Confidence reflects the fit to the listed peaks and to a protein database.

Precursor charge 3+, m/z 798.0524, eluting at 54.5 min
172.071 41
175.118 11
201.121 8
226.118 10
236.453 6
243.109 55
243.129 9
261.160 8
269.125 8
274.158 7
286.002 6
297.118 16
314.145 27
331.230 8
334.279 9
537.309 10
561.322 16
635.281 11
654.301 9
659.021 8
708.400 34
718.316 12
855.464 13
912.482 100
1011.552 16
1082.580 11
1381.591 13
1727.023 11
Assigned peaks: 331.230 y3, 561.322 y5, 708.400 y6, 855.464 y7, 912.482 y8, 1011.552 y9, 1082.580 y10, 172.071 b2, 243.109 b3, 314.145 b4, 718.316 b7, 1381.591 b13, 297.118 b4-NH3
Shortlist:
* GNAAFQEGKYEDAVGFFTEAIK (0.99)
Modifications: none
Formula: C109H158N26O35
Theoretical neutral mass: 2391.1383 Da
Mass error: -1.2 ppm
Intensity explained: 74%
Cleavages seen: 11 of 21
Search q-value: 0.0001
Protein: Hsp70-Hsp90 organising protein (TGGT1_252220, S7VVZ4)
Location: 14-35
Species: Toxoplasma gondii

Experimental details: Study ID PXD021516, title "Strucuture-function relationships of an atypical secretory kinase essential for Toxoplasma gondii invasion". The sample under study is from Toxoplasma gondii GT1. The protease here was trypsin. Spectra were acquired on Q Exactive Plus.